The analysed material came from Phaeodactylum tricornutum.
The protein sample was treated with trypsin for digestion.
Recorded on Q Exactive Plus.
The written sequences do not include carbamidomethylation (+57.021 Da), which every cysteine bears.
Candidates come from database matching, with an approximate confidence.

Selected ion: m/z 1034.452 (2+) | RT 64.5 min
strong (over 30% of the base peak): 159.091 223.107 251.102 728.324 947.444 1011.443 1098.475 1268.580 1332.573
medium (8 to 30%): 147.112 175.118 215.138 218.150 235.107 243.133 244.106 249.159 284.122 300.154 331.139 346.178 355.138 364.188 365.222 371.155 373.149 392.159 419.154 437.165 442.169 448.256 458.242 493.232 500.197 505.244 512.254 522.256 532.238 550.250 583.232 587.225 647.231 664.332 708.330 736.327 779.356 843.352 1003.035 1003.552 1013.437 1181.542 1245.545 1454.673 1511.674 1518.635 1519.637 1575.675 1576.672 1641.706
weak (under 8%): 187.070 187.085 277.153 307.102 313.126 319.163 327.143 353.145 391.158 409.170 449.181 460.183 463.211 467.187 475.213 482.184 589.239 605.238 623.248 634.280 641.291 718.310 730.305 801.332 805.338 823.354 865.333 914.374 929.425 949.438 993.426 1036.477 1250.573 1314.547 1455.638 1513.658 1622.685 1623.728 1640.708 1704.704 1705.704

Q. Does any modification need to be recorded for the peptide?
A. Yes. Reportable: oxidation on M15.

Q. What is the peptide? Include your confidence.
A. SYIEGWSFSPADSEM(ox)FAK (confidence 0.99)

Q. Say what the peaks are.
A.
y(1): 147.112
y(2): 218.150
y(3): 365.222
y(4): 512.254
y(5): 641.291
y(6): 728.324
y(7): 843.352
y(9): 1011.443
y(10): 1098.475
y(11): 1245.545
y(12): 1332.573
y(13): 1518.635
y(14): 1575.675
y(15): 1704.704
b(2): 251.102
b(3): 364.188
b(4): 493.232
b(5): 550.250
b(6): 736.327
b(7): 823.354
y(4)-CH4SO: 448.256
y(6)-CH4SO: 664.332
y(7)-CH4SO: 779.356
y(9)-CH4SO: 947.444
y(9)-H2O: 993.426
y(11)-CH4SO: 1181.542
y(12)-CH4SO: 1268.580
y(12)-H2O: 1314.547
y(14)-CH4SO: 1511.674
y(15)-CH4SO: 1640.708
b(3)-H2O: 346.178
b(4)-H2O: 475.213
b(5)-H2O: 532.238
b(6)-H2O: 718.310
b(7)-H2O: 805.338
a(2): 223.107
a(5): 522.256
a(6): 708.330
int(EG): 187.070
int(IE-CO): 215.138
int(SF): 235.107
int(IE): 243.133
int(GW): 244.106
int(YI-CO): 249.159
int(YI): 277.153
int(PAD): 284.122
int(IEG): 300.154
int(GWS-H2O): 313.126
int(GWS): 331.139
int(EGW-H2O): 355.138
int(SPAD): 371.155
int(EGW): 373.149
int(EGWS): 460.183
int(PADSE): 500.197
int(PADSEM(ox)): 647.231
immonium W: 159.091
y(13) isotope: 1519.637
y(14) isotope: 1576.672
y(15)-CH4SO isotope: 1641.706
y(15) isotope: 1705.704